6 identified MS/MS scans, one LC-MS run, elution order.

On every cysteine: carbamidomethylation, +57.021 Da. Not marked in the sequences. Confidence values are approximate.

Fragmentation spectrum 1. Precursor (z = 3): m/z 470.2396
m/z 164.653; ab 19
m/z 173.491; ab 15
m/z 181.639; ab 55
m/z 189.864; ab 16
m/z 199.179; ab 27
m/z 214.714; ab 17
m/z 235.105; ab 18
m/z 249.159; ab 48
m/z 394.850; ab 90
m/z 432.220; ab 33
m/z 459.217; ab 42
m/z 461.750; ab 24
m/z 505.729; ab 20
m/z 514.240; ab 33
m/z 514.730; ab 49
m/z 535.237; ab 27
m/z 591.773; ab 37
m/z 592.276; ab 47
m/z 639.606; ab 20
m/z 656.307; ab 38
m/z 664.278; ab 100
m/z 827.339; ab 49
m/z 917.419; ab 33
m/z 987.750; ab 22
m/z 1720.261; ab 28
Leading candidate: LLHQGGFSHQER
Assignment confidence: 90%
Protein's organism: Saccharomyces cerevisiae
Residues whose order the peaks leave open: H3-Q4, G5-F7, S8-H9, Q10-R12
Fragment assignments:
m/z 164.653; ab 19; label n/a
m/z 173.491; ab 15; label n/a
m/z 181.639; ab 55; label n/a
m/z 189.864; ab 16; label n/a
m/z 199.179; ab 27; label a2
m/z 214.714; ab 17; label n/a
m/z 235.105; ab 18; label n/a
m/z 249.159; ab 48; label n/a
m/z 394.850; ab 90; label y10^3
m/z 432.220; ab 33; label y3
m/z 459.217; ab 42; label y8^2
m/z 461.750; ab 24; label n/a
m/z 505.729; ab 20; label n/a
m/z 514.240; ab 33; label y9-18^2
m/z 514.730; ab 49; label y9-17^2
m/z 535.237; ab 27; label n/a
m/z 591.773; ab 37; label y10^2
m/z 592.276; ab 47; label y10^2 isotope
m/z 639.606; ab 20; label n/a
m/z 656.307; ab 38; label y5
m/z 664.278; ab 100; label n/a
m/z 827.339; ab 49; label n/a
m/z 917.419; ab 33; label y8
m/z 987.750; ab 22; label n/a
m/z 1720.261; ab 28; label n/a

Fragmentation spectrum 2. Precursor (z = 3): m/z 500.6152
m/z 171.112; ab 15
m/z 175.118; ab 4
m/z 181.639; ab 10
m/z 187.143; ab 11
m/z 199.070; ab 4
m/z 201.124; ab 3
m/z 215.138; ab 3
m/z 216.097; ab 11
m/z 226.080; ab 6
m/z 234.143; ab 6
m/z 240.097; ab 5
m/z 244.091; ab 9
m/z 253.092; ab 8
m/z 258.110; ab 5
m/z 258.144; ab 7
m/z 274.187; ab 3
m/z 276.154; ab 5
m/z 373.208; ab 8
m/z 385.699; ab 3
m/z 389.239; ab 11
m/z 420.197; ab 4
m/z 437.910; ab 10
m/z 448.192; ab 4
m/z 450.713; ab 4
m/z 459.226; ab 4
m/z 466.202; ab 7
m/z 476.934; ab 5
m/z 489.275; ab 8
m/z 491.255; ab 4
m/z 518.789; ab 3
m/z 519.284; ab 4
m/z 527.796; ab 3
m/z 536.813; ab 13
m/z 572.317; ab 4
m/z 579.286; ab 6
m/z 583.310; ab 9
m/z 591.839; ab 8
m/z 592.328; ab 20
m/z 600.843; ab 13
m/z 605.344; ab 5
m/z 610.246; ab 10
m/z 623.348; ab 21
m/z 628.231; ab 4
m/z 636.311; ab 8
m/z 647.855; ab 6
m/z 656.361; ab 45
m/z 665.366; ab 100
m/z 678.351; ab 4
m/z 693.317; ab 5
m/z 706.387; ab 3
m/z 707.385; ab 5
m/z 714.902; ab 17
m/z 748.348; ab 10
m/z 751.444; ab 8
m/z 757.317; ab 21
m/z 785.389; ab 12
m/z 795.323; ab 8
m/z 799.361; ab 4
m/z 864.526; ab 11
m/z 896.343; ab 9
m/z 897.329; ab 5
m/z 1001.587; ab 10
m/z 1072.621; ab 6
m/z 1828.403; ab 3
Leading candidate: AVEQAHLKPHLEK
Assignment confidence: 99%
Protein's organism: Saccharomyces cerevisiae
Residues whose order the peaks leave open: P9-H10, E12-K13
Fragment assignments:
m/z 171.112; ab 15; label b2
m/z 175.118; ab 4; label n/a
m/z 181.639; ab 10; label n/a
m/z 187.143; ab 11; label n/a
m/z 199.070; ab 4; label n/a
m/z 201.124; ab 3; label n/a
m/z 215.138; ab 3; label n/a
m/z 216.097; ab 11; label n/a
m/z 226.080; ab 6; label n/a
m/z 234.143; ab 6; label n/a
m/z 240.097; ab 5; label int EQ-18
m/z 244.091; ab 9; label n/a
m/z 253.092; ab 8; label n/a
m/z 258.110; ab 5; label int EQ
m/z 258.144; ab 7; label y2-18
m/z 274.187; ab 3; label n/a
m/z 276.154; ab 5; label y2
m/z 373.208; ab 8; label n/a
m/z 385.699; ab 3; label n/a
m/z 389.239; ab 11; label y3
m/z 420.197; ab 4; label n/a
m/z 437.910; ab 10; label n/a
m/z 448.192; ab 4; label n/a
m/z 450.713; ab 4; label n/a
m/z 459.226; ab 4; label n/a
m/z 466.202; ab 7; label int EQAH
m/z 476.934; ab 5; label y12^3
m/z 489.275; ab 8; label n/a
m/z 491.255; ab 4; label n/a
m/z 518.789; ab 3; label n/a
m/z 519.284; ab 4; label n/a
m/z 527.796; ab 3; label n/a
m/z 536.813; ab 13; label y9^2
m/z 572.317; ab 4; label n/a
m/z 579.286; ab 6; label n/a
m/z 583.310; ab 9; label n/a
m/z 591.839; ab 8; label y10-18^2
m/z 592.328; ab 20; label y10-17^2
m/z 600.843; ab 13; label y10^2
m/z 605.344; ab 5; label y5-18
m/z 610.246; ab 10; label n/a
m/z 623.348; ab 21; label y5
m/z 628.231; ab 4; label n/a
m/z 636.311; ab 8; label b6
m/z 647.855; ab 6; label n/a
m/z 656.361; ab 45; label y11-18^2
m/z 665.366; ab 100; label y11^2
m/z 678.351; ab 4; label n/a
m/z 693.317; ab 5; label n/a
m/z 706.387; ab 3; label y12-17^2
m/z 707.385; ab 5; label n/a
m/z 714.902; ab 17; label y12^2
m/z 748.348; ab 10; label n/a
m/z 751.444; ab 8; label y6
m/z 757.317; ab 21; label n/a
m/z 785.389; ab 12; label n/a
m/z 795.323; ab 8; label n/a
m/z 799.361; ab 4; label n/a
m/z 864.526; ab 11; label y7
m/z 896.343; ab 9; label n/a
m/z 897.329; ab 5; label n/a
m/z 1001.587; ab 10; label y8
m/z 1072.621; ab 6; label y9
m/z 1828.403; ab 3; label n/a

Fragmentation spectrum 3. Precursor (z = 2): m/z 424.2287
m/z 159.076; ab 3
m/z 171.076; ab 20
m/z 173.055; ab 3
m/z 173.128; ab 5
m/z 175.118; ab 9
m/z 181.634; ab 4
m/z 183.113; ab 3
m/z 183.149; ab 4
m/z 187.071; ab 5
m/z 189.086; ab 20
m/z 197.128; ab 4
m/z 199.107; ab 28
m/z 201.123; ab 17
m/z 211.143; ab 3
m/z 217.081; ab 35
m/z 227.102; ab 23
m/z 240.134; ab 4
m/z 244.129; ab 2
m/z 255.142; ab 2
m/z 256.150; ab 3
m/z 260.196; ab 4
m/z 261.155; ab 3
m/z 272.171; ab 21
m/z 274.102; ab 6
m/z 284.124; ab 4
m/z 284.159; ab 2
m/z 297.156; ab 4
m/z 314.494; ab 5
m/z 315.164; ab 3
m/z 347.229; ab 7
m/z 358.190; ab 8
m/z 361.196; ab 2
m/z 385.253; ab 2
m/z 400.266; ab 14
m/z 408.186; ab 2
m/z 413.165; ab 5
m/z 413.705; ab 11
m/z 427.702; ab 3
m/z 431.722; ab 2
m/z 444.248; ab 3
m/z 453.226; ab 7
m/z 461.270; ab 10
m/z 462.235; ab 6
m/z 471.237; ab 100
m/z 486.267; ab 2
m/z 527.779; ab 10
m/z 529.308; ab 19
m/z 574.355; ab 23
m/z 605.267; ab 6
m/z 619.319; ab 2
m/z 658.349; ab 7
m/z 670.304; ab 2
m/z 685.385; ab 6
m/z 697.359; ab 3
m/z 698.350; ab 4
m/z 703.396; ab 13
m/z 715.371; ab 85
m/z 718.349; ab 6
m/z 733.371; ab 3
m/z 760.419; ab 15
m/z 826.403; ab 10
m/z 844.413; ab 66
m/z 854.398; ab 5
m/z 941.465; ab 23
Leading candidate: SGELNSIK
Assignment confidence: 90%
Protein's organism: Saccharomyces cerevisiae
Residues whose order the peaks leave open: I7-K8
Fragment assignments:
m/z 159.076; ab 3; label n/a
m/z 171.076; ab 20; label n/a
m/z 173.055; ab 3; label n/a
m/z 173.128; ab 5; label n/a
m/z 175.118; ab 9; label n/a
m/z 181.634; ab 4; label n/a
m/z 183.113; ab 3; label n/a
m/z 183.149; ab 4; label n/a
m/z 187.071; ab 5; label n/a
m/z 189.086; ab 20; label n/a
m/z 197.128; ab 4; label n/a
m/z 199.107; ab 28; label n/a
m/z 201.123; ab 17; label n/a
m/z 211.143; ab 3; label n/a
m/z 217.081; ab 35; label n/a
m/z 227.102; ab 23; label n/a
m/z 240.134; ab 4; label n/a
m/z 244.129; ab 2; label n/a
m/z 255.142; ab 2; label n/a
m/z 256.150; ab 3; label n/a
m/z 260.196; ab 4; label y2
m/z 261.155; ab 3; label n/a
m/z 272.171; ab 21; label n/a
m/z 274.102; ab 6; label b3
m/z 284.124; ab 4; label n/a
m/z 284.159; ab 2; label n/a
m/z 297.156; ab 4; label n/a
m/z 314.494; ab 5; label n/a
m/z 315.164; ab 3; label n/a
m/z 347.229; ab 7; label y3
m/z 358.190; ab 8; label n/a
m/z 361.196; ab 2; label n/a
m/z 385.253; ab 2; label n/a
m/z 400.266; ab 14; label n/a
m/z 408.186; ab 2; label n/a
m/z 413.165; ab 5; label n/a
m/z 413.705; ab 11; label n/a
m/z 427.702; ab 3; label n/a
m/z 431.722; ab 2; label n/a
m/z 444.248; ab 3; label y4-17
m/z 453.226; ab 7; label n/a
m/z 461.270; ab 10; label y4
m/z 462.235; ab 6; label n/a
m/z 471.237; ab 100; label n/a
m/z 486.267; ab 2; label n/a
m/z 527.779; ab 10; label n/a
m/z 529.308; ab 19; label n/a
m/z 574.355; ab 23; label y5
m/z 605.267; ab 6; label n/a
m/z 619.319; ab 2; label n/a
m/z 658.349; ab 7; label n/a
m/z 670.304; ab 2; label n/a
m/z 685.385; ab 6; label y6-18
m/z 697.359; ab 3; label n/a
m/z 698.350; ab 4; label n/a
m/z 703.396; ab 13; label y6
m/z 715.371; ab 85; label n/a
m/z 718.349; ab 6; label n/a
m/z 733.371; ab 3; label n/a
m/z 760.419; ab 15; label y7
m/z 826.403; ab 10; label n/a
m/z 844.413; ab 66; label n/a
m/z 854.398; ab 5; label n/a
m/z 941.465; ab 23; label n/a

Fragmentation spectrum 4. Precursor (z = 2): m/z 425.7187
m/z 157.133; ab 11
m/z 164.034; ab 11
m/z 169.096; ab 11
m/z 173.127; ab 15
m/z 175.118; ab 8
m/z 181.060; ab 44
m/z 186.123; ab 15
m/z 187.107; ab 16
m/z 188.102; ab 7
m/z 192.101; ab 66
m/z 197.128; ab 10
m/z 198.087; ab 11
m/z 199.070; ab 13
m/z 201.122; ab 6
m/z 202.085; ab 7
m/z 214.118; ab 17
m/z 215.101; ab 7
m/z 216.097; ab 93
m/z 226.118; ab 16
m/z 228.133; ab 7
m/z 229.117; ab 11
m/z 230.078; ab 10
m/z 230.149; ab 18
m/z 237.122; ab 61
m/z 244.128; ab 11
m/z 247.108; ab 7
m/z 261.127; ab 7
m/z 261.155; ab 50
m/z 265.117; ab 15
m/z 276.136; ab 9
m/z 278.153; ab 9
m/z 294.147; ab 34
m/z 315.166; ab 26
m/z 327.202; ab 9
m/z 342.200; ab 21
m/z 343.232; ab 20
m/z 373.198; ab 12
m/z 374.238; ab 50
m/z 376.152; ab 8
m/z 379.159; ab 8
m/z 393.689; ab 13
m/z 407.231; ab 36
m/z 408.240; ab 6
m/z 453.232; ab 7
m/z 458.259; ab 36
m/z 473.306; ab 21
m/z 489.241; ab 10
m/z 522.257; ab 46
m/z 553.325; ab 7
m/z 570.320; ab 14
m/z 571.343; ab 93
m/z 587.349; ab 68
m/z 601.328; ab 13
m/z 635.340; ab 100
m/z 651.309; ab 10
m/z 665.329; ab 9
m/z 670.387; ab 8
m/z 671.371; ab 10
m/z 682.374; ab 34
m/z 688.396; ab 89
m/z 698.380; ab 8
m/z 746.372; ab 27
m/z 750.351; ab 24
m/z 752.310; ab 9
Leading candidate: SQLDLM(ox)K
Assignment confidence: 98%
Protein's organism: Saccharomyces cerevisiae
Residues whose order the peaks leave open: S1-Q2, M6-K7
Fragment assignments:
m/z 157.133; ab 11; label n/a
m/z 164.034; ab 11; label n/a
m/z 169.096; ab 11; label n/a
m/z 173.127; ab 15; label n/a
m/z 175.118; ab 8; label n/a
m/z 181.060; ab 44; label n/a
m/z 186.123; ab 15; label n/a
m/z 187.107; ab 16; label n/a
m/z 188.102; ab 7; label a2
m/z 192.101; ab 66; label n/a
m/z 197.128; ab 10; label n/a
m/z 198.087; ab 11; label b2-18
m/z 199.070; ab 13; label b2-17
m/z 201.122; ab 6; label n/a
m/z 202.085; ab 7; label n/a
m/z 214.118; ab 17; label n/a
m/z 215.101; ab 7; label n/a
m/z 216.097; ab 93; label b2
m/z 226.118; ab 16; label n/a
m/z 228.133; ab 7; label n/a
m/z 229.117; ab 11; label n/a
m/z 230.078; ab 10; label n/a
m/z 230.149; ab 18; label y2-64
m/z 237.122; ab 61; label n/a
m/z 244.128; ab 11; label n/a
m/z 247.108; ab 7; label n/a
m/z 261.127; ab 7; label n/a
m/z 261.155; ab 50; label n/a
m/z 265.117; ab 15; label n/a
m/z 276.136; ab 9; label y2-18
m/z 278.153; ab 9; label n/a
m/z 294.147; ab 34; label y2
m/z 315.166; ab 26; label n/a
m/z 327.202; ab 9; label n/a
m/z 342.200; ab 21; label int LDL
m/z 343.232; ab 20; label y3-64
m/z 373.198; ab 12; label y6-18^2
m/z 374.238; ab 50; label n/a
m/z 376.152; ab 8; label int DLM(ox)
m/z 379.159; ab 8; label n/a
m/z 393.689; ab 13; label n/a
m/z 407.231; ab 36; label y3
m/z 408.240; ab 6; label n/a
m/z 453.232; ab 7; label n/a
m/z 458.259; ab 36; label y4-64
m/z 473.306; ab 21; label n/a
m/z 489.241; ab 10; label n/a
m/z 522.257; ab 46; label y4
m/z 553.325; ab 7; label n/a
m/z 570.320; ab 14; label n/a
m/z 571.343; ab 93; label y5-64
m/z 587.349; ab 68; label n/a
m/z 601.328; ab 13; label n/a
m/z 635.340; ab 100; label y5
m/z 651.309; ab 10; label n/a
m/z 665.329; ab 9; label n/a
m/z 670.387; ab 8; label n/a
m/z 671.371; ab 10; label n/a
m/z 682.374; ab 34; label n/a
m/z 688.396; ab 89; label n/a
m/z 698.380; ab 8; label n/a
m/z 746.372; ab 27; label y6-17
m/z 750.351; ab 24; label n/a
m/z 752.310; ab 9; label n/a
Another precursor seems to contribute: YTNVLNK [z=2] - 261.155: y2, 265.117: b2, 374.238: y3, 379.159: b3, 473.306: y4, 587.349: y5, 688.396: y6

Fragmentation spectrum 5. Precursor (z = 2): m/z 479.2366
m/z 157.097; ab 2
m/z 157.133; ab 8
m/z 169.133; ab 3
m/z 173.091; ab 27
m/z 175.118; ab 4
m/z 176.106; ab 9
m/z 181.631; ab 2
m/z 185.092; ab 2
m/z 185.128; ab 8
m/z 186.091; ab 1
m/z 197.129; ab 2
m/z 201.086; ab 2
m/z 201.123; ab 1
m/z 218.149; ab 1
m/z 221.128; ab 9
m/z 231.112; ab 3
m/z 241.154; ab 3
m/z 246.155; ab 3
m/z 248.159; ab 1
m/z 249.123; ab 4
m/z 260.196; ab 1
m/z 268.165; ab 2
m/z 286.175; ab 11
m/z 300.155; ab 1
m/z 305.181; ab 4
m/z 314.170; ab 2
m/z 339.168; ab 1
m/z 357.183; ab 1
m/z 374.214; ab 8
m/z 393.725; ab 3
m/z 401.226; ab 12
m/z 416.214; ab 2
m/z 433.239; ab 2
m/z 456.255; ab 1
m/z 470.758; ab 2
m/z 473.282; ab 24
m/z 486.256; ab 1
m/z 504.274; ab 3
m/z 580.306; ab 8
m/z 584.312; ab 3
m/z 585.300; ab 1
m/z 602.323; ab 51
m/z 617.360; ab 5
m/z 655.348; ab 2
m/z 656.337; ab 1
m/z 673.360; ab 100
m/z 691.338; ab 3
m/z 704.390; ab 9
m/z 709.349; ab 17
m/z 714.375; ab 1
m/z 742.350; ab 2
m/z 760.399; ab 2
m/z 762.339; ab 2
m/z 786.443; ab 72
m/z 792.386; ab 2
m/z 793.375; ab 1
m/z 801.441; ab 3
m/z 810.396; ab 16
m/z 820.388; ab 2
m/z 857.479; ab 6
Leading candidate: FTEFQGTK
Assignment confidence: 99%
Protein's organism: Saccharomyces cerevisiae
Residues whose order the peaks leave open: T7-K8
Fragment assignments:
m/z 157.097; ab 2; label n/a
m/z 157.133; ab 8; label n/a
m/z 169.133; ab 3; label n/a
m/z 173.091; ab 27; label n/a
m/z 175.118; ab 4; label n/a
m/z 176.106; ab 9; label n/a
m/z 181.631; ab 2; label n/a
m/z 185.092; ab 2; label n/a
m/z 185.128; ab 8; label n/a
m/z 186.091; ab 1; label n/a
m/z 197.129; ab 2; label n/a
m/z 201.086; ab 2; label n/a
m/z 201.123; ab 1; label n/a
m/z 218.149; ab 1; label n/a
m/z 221.128; ab 9; label a2
m/z 231.112; ab 3; label b2-18
m/z 241.154; ab 3; label n/a
m/z 246.155; ab 3; label n/a
m/z 248.159; ab 1; label y2
m/z 249.123; ab 4; label b2
m/z 260.196; ab 1; label n/a
m/z 268.165; ab 2; label n/a
m/z 286.175; ab 11; label n/a
m/z 300.155; ab 1; label n/a
m/z 305.181; ab 4; label y3
m/z 314.170; ab 2; label n/a
m/z 339.168; ab 1; label n/a
m/z 357.183; ab 1; label n/a
m/z 374.214; ab 8; label n/a
m/z 393.725; ab 3; label n/a
m/z 401.226; ab 12; label n/a
m/z 416.214; ab 2; label y4-17
m/z 433.239; ab 2; label y4
m/z 456.255; ab 1; label n/a
m/z 470.758; ab 2; label n/a
m/z 473.282; ab 24; label n/a
m/z 486.256; ab 1; label n/a
m/z 504.274; ab 3; label n/a
m/z 580.306; ab 8; label y5
m/z 584.312; ab 3; label n/a
m/z 585.300; ab 1; label n/a
m/z 602.323; ab 51; label n/a
m/z 617.360; ab 5; label n/a
m/z 655.348; ab 2; label n/a
m/z 656.337; ab 1; label n/a
m/z 673.360; ab 100; label n/a
m/z 691.338; ab 3; label y6-18
m/z 704.390; ab 9; label n/a
m/z 709.349; ab 17; label y6
m/z 714.375; ab 1; label n/a
m/z 742.350; ab 2; label n/a
m/z 760.399; ab 2; label n/a
m/z 762.339; ab 2; label n/a
m/z 786.443; ab 72; label n/a
m/z 792.386; ab 2; label y7-18
m/z 793.375; ab 1; label y7-17
m/z 801.441; ab 3; label n/a
m/z 810.396; ab 16; label y7
m/z 820.388; ab 2; label n/a
m/z 857.479; ab 6; label n/a

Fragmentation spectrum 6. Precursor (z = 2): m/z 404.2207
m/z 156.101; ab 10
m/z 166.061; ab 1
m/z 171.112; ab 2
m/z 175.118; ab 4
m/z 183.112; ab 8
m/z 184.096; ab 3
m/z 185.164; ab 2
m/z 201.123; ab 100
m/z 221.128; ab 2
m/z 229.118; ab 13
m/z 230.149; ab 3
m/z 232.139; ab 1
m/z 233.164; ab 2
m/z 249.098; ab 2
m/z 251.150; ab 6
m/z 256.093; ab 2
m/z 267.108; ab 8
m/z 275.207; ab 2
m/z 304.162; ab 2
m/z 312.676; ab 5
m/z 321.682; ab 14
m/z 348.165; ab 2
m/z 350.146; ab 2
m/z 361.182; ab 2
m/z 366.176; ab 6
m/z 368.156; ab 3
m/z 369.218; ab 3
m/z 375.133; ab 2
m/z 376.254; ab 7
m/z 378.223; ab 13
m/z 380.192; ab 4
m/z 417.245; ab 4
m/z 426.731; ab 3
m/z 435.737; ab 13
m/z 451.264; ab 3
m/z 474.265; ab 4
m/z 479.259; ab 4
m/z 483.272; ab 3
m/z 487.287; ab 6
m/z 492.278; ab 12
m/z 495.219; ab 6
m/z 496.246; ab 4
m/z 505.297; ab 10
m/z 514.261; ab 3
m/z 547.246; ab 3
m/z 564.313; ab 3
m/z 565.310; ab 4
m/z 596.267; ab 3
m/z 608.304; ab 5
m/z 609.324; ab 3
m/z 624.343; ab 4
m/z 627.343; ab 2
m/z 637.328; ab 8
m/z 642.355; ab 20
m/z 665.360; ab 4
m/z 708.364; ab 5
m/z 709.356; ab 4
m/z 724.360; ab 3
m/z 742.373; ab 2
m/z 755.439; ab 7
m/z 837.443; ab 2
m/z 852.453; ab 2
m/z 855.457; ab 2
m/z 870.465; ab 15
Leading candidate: VAYLEGR
Assignment confidence: 90%
Protein's organism: Saccharomyces cerevisiae
Residues whose order the peaks leave open: none
Fragment assignments:
m/z 156.101; ab 10; label n/a
m/z 166.061; ab 1; label n/a
m/z 171.112; ab 2; label b2
m/z 175.118; ab 4; label y1
m/z 183.112; ab 8; label n/a
m/z 184.096; ab 3; label n/a
m/z 185.164; ab 2; label n/a
m/z 201.123; ab 100; label n/a
m/z 221.128; ab 2; label n/a
m/z 229.118; ab 13; label n/a
m/z 230.149; ab 3; label n/a
m/z 232.139; ab 1; label y2
m/z 233.164; ab 2; label n/a
m/z 249.098; ab 2; label n/a
m/z 251.150; ab 6; label n/a
m/z 256.093; ab 2; label n/a
m/z 267.108; ab 8; label n/a
m/z 275.207; ab 2; label n/a
m/z 304.162; ab 2; label n/a
m/z 312.676; ab 5; label n/a
m/z 321.682; ab 14; label n/a
m/z 348.165; ab 2; label n/a
m/z 350.146; ab 2; label n/a
m/z 361.182; ab 2; label y3
m/z 366.176; ab 6; label n/a
m/z 368.156; ab 3; label n/a
m/z 369.218; ab 3; label n/a
m/z 375.133; ab 2; label n/a
m/z 376.254; ab 7; label n/a
m/z 378.223; ab 13; label n/a
m/z 380.192; ab 4; label n/a
m/z 417.245; ab 4; label n/a
m/z 426.731; ab 3; label n/a
m/z 435.737; ab 13; label n/a
m/z 451.264; ab 3; label n/a
m/z 474.265; ab 4; label y4
m/z 479.259; ab 4; label n/a
m/z 483.272; ab 3; label n/a
m/z 487.287; ab 6; label n/a
m/z 492.278; ab 12; label n/a
m/z 495.219; ab 6; label n/a
m/z 496.246; ab 4; label n/a
m/z 505.297; ab 10; label n/a
m/z 514.261; ab 3; label n/a
m/z 547.246; ab 3; label n/a
m/z 564.313; ab 3; label n/a
m/z 565.310; ab 4; label n/a
m/z 596.267; ab 3; label n/a
m/z 608.304; ab 5; label n/a
m/z 609.324; ab 3; label n/a
m/z 624.343; ab 4; label n/a
m/z 627.343; ab 2; label n/a
m/z 637.328; ab 8; label y5
m/z 642.355; ab 20; label n/a
m/z 665.360; ab 4; label n/a
m/z 708.364; ab 5; label y6
m/z 709.356; ab 4; label n/a
m/z 724.360; ab 3; label n/a
m/z 742.373; ab 2; label n/a
m/z 755.439; ab 7; label n/a
m/z 837.443; ab 2; label n/a
m/z 852.453; ab 2; label n/a
m/z 855.457; ab 2; label n/a
m/z 870.465; ab 15; label n/a
Another precursor seems to contribute: DIIDIHETKK [z=3] - 229.118: b2, 275.207: y2, 376.254: y3, 505.297: y4, 642.355: y5, 755.439: y6, 870.465: y7

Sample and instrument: The sample material stems from Saccharomyces cerevisiae. Vacuole isolation from stationary-phase cells; digestion with the Preomics iST kit; label-free DDA on an Orbitrap Eclipse with FAIMS (-45/-65 V); Proteome Discoverer search against UniProt yeast, 1% FDR. Experimental condition: strain: BY4741; material: isolated vacuoles; genotype: vps35 deletion; time: stationary phase. Enzymatic digestion was performed using trypsin. MS2 spectra: HCD, acquired on Orbitrap Eclipse.